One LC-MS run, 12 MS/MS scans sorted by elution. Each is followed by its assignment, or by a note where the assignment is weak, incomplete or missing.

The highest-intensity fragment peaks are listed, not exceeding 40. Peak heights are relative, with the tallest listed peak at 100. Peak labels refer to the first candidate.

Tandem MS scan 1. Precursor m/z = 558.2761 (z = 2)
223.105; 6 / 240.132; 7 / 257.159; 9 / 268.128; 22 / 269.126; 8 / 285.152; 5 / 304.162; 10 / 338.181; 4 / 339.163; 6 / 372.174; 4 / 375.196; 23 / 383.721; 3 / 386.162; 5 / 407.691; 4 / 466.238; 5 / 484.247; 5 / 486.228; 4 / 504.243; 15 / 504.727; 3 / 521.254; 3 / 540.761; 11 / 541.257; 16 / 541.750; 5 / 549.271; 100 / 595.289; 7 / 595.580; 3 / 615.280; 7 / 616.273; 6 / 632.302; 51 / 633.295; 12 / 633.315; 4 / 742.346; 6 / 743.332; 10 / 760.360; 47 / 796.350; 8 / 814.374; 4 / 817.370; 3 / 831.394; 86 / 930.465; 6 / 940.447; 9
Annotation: [(304.162, "y2 +ER"), (375.196, "y3 +A"), (504.243, "y4 +E"), (632.302, "y5 +Q"), (760.360, "y6 +Q"), (831.394, "y7 +A"), (930.465, "y8 +V"), (285.152, "b2 +[Carbamidomethyl]-QV"), (484.247, "b4 +AQ"), (486.228, "y4-H2O"), (615.280, "y5-NH3"), (742.346, "y6-H2O"), (743.332, "y6-NH3"), (372.174, "y6-NH3++"), (814.374, "y7-NH3"), (407.691, "y7-NH3++"), (268.128, "b2-NH3"), (338.181, "b3-H2O"), (339.163, "b3-NH3"), (466.238, "b4-H2O"), (595.289, "b5-NH3"), (257.159, "a2"), (549.271, "prec-H2O++")]
Best hit: [Carbamidomethyl]-QVAQQEAER
Estimated probability: 0.70

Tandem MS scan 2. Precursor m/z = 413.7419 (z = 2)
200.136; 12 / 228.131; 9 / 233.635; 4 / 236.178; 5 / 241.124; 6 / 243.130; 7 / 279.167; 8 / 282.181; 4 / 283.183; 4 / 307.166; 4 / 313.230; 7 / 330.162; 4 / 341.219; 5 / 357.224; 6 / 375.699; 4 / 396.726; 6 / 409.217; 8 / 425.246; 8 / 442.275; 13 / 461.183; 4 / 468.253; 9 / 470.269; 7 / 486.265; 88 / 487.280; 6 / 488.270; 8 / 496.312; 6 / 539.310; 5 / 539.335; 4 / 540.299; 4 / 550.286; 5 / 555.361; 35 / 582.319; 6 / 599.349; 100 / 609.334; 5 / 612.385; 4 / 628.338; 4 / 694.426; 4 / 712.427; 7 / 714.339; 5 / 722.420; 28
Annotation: no assignments
Best hit: no peptide assigned

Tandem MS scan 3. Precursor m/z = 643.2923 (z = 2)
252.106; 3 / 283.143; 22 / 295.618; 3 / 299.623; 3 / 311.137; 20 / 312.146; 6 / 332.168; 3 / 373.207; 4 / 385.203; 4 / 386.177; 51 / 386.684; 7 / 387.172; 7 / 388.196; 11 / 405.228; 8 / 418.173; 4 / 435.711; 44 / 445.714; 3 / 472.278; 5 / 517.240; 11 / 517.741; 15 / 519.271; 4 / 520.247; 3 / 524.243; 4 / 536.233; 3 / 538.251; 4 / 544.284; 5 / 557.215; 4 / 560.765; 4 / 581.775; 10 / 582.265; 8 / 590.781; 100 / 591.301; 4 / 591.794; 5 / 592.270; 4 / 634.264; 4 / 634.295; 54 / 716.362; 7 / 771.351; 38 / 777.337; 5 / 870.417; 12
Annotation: no assignments
Best hit: no reliable match

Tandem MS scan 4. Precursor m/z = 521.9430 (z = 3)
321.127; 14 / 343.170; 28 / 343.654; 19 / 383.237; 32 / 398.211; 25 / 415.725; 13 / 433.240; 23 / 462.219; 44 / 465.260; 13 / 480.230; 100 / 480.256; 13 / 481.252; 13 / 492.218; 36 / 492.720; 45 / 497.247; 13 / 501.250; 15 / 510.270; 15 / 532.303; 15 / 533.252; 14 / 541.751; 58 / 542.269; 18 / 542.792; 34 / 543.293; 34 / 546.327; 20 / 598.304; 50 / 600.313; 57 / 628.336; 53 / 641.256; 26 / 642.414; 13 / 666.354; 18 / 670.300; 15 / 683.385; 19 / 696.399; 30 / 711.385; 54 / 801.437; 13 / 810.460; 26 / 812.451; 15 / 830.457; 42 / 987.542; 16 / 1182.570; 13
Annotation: [(383.237, "y3 +HVK"), (696.399, "y6 +DVV"), (542.792, "y10++"), (480.230, "b3 +ERH[Carbamidomethyl]"), (492.218, "b8++"), (541.751, "b9++ +V"), (462.219, "b3-H2O"), (543.293, "y10++ iso1")]
Best hit: ERH[Carbamidomethyl]PGSFDVVHVK
Estimated probability: 0.15
Other contenders: E[Carbamidomethyl]RHPGSFDVVHVK (0.10); [Carbamidomethyl]-ERHPGSFDVVHVK (0.05)

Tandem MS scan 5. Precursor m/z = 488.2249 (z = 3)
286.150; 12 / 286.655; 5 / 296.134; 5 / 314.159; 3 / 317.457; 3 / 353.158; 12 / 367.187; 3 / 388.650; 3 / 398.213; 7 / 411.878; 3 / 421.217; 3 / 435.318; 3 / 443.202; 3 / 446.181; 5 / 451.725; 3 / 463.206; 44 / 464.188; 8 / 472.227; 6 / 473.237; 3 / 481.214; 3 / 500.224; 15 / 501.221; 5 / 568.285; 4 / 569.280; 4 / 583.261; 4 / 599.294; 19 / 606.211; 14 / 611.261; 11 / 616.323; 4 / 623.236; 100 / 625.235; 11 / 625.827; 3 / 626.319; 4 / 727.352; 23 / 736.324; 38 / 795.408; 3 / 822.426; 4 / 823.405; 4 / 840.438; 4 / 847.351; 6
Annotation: [(463.206, "y3 +C[Carbamidomethyl]QR"), (623.236, "y4 +C[Carbamidomethyl]"), (736.324, "y5 +L"), (353.158, "b3 +[Carbamidomethyl]-GTH"), (500.224, "b4 +F"), (599.294, "b5 +V"), (727.352, "b6 +Q"), (840.438, "b7 +L"), (286.150, "y2-NH3"), (446.181, "y3-NH3"), (606.211, "y4-NH3"), (847.351, "y6-NH3"), (822.426, "b7-H2O"), (823.405, "b7-NH3"), (472.227, "a4")]
Best hit: [Carbamidomethyl]-GTHFVQLC[Carbamidomethyl]C[Carbamidomethyl]QR
Estimated probability: 0.55
Other contenders: GTH[Carbamidomethyl]FVQLC[Carbamidomethyl]C[Carbamidomethyl]QR (0.20)

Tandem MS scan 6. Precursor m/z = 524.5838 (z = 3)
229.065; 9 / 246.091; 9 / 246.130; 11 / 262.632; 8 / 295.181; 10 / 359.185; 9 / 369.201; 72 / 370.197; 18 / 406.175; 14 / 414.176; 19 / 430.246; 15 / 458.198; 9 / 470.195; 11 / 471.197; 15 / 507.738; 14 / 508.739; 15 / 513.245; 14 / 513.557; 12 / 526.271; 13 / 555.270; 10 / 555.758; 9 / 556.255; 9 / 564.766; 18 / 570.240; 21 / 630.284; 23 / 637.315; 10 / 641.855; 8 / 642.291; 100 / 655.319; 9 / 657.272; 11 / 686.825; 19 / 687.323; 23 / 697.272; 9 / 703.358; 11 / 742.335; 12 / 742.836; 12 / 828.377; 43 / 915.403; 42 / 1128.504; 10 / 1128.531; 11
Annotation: [(369.201, "y2 +H[Carbamidomethyl]R"), (555.270, "y4 +AD"), (642.291, "y5 +S"), (828.377, "y6 +W"), (915.403, "y7 +S"), (458.198, "y7++"), (507.738, "y8++ +V"), (1128.531, "y9 +N"), (564.766, "y9++"), (630.284, "y10++ +M"), (686.825, "y11++ +I"), (406.175, "y6-NH3++"), (555.758, "y9-H2O++"), (556.255, "y9-NH3++"), (742.335, "y12-NH3++"), (295.181, "b3-H2O"), (246.091, "internal-MN"), (687.323, "y11++ iso1"), (742.836, "y12-NH3++ iso1")]
Best hit: AQIMNVSWSADH[Carbamidomethyl]R
Estimated probability: 0.75

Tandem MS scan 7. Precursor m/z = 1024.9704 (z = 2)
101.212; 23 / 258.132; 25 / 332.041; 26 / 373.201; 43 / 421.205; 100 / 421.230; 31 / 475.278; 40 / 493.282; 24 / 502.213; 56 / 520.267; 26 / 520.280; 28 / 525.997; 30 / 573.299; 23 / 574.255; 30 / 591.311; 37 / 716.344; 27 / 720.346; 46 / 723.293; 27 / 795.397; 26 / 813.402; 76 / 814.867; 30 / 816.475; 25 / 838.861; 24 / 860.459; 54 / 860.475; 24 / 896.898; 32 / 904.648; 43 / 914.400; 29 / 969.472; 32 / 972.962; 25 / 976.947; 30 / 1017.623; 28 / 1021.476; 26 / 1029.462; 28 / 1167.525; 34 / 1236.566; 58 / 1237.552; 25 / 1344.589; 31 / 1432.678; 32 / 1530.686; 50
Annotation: [(373.201, "y3 +EKP"), (716.344, "y6 +VED"), (813.402, "y7 +P"), (1029.462, "y9 +SE"), (814.867, "y14++"), (421.205, "b3 +[Carbamidomethyl]-SLY"), (520.280, "b4 +V"), (591.311, "b5 +A"), (720.346, "b6 +E"), (1236.566, "b10"), (1432.678, "b12 +PV"), (838.861, "b14++ +ED"), (795.397, "y7-H2O"), (573.299, "b5-H2O"), (502.213, "internal-EDEK")]
Best hit: [Carbamidomethyl]-SLYVAEYHSEPVEDEKP
Estimated probability: 0.75

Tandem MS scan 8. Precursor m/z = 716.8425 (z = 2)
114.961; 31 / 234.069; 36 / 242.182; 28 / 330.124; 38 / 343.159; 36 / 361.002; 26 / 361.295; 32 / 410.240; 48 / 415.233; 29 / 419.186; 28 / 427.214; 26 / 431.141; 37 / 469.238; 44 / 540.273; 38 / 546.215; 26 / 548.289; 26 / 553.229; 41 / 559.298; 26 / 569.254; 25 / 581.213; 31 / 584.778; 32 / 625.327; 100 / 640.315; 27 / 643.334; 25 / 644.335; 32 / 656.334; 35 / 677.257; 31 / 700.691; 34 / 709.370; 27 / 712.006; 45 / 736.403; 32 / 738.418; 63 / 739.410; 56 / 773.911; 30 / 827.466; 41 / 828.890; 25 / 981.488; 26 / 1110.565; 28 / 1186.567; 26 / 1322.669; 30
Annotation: no assignments
Best hit: none found

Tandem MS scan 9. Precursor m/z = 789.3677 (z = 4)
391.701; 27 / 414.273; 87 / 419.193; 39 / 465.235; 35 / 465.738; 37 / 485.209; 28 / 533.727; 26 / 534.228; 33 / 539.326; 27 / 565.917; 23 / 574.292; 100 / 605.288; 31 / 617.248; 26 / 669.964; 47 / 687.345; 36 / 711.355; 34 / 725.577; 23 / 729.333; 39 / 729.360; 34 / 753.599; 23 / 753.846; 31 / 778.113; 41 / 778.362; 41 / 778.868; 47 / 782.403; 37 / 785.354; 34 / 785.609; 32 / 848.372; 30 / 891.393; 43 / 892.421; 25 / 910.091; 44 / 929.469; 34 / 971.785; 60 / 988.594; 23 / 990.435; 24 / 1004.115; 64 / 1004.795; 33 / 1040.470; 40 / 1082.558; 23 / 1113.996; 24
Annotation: [(414.273, "y4"), (574.292, "y5 +C[Carbamidomethyl]"), (711.355, "y6 +H"), (782.403, "y7 +A"), (391.701, "y7++"), (929.469, "y8 +F"), (465.235, "y8++"), (687.345, "y12++"), (971.785, "y26+++"), (1004.115, "y27+++ +P"), (485.209, "b4"), (533.727, "b10++"), (891.393, "b16++"), (669.964, "b18+++ +PE"), (465.738, "y8++ iso1"), (534.228, "b10++ iso1")]
Best hit: [Carbamidomethyl]-SPWGC[Carbamidomethyl]VGHGALYHSQSPEAFFAHC[Carbamidomethyl]PGIK
Estimated probability: 0.30

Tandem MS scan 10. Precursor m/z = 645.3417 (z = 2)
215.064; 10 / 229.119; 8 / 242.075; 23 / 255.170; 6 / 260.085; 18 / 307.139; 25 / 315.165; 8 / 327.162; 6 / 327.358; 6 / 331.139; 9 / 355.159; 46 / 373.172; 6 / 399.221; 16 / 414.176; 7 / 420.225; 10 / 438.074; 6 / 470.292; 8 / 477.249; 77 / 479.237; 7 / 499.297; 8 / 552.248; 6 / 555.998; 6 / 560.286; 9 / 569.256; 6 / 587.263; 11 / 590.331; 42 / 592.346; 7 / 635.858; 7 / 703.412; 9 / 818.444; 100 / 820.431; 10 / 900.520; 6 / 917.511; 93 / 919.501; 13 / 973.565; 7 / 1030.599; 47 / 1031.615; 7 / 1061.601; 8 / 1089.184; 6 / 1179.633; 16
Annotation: [(307.139, "y2 +C[Carbamidomethyl]K"), (420.225, "y3 +I"), (477.249, "y4 +G"), (590.331, "y5 +I"), (703.412, "y6 +I"), (818.444, "y7 +D"), (917.511, "y8 +V"), (1030.599, "y9 +L"), (260.085, "b2 +[Carbamidomethyl]-DS"), (373.172, "b3 +L"), (587.263, "b5 +VD"), (242.075, "b2-H2O"), (355.159, "b3-H2O"), (569.256, "b5-H2O"), (229.119, "internal-DI"), (399.221, "internal-DIIG")]
Best hit: [Carbamidomethyl]-DSLVDIIGIC[Carbamidomethyl]K
Estimated probability: 0.65
Other contenders: D[Carbamidomethyl]SLVDIIGIC[Carbamidomethyl]K (0.05)

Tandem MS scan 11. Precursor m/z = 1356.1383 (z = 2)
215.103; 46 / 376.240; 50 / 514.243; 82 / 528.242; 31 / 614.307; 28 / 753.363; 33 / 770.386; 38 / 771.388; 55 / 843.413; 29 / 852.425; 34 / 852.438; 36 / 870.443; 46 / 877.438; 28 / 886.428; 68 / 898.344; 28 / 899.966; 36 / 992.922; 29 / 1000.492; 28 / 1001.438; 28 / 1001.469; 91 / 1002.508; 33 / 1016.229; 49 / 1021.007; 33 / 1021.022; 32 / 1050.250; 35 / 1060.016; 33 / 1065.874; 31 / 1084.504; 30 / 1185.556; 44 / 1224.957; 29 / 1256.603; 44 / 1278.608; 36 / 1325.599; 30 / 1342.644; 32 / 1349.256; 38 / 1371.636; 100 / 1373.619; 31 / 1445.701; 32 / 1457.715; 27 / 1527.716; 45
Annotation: [(886.428, "y8"), (1001.469, "y9 +D"), (514.243, "b4"), (771.388, "b7 +VGT"), (870.443, "b8 +V"), (1185.556, "b10 +EW"), (1256.603, "b11 +A"), (1371.636, "b12 +D"), (753.363, "b7-H2O"), (852.438, "b8-H2O")]
Best hit: [Carbamidomethyl]-VWGNVGTVEWADPIEDPDPEVMAK
Estimated probability: 0.40

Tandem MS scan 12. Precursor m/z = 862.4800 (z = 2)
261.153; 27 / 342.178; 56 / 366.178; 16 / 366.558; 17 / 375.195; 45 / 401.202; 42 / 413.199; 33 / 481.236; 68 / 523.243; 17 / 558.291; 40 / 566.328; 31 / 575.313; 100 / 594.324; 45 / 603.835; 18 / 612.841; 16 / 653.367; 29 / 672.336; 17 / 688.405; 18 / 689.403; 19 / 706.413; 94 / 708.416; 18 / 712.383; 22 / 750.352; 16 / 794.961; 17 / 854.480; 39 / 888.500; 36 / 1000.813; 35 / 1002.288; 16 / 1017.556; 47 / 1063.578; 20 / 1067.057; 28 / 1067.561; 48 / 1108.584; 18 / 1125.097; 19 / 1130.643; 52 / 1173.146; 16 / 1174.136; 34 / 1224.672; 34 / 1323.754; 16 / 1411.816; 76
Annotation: [(261.153, "y2 +NK"), (375.195, "y3 +N"), (575.313, "y5 +SI"), (688.405, "y6 +I"), (888.500, "y8 +SL"), (1017.556, "y9 +E"), (1130.643, "y10 +L"), (1411.816, "y13 +PAI"), (706.413, "y13++"), (481.236, "b5"), (594.324, "b6 +I"), (558.291, "y5-NH3"), (689.403, "b7-H2O"), (566.328, "a6"), (342.178, "internal-INN")]
Best hit: [Carbamidomethyl]-GPTPAILESLISINNK
Estimated probability: 0.70

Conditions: The sample analysed here came from Homo sapiens. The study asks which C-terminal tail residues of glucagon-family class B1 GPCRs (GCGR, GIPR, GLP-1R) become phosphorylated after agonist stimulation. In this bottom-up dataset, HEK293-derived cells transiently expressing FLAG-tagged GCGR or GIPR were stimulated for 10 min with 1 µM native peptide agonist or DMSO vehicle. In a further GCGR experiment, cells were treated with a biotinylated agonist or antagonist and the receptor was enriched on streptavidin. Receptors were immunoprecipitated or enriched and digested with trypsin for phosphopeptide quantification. Conditions of this sample: strain: FreeStyle 293-F; material: cells; treatment: biotinylated GCGR agonist; dose: 1 µM; time: 10 min. Cleaved with trypsin.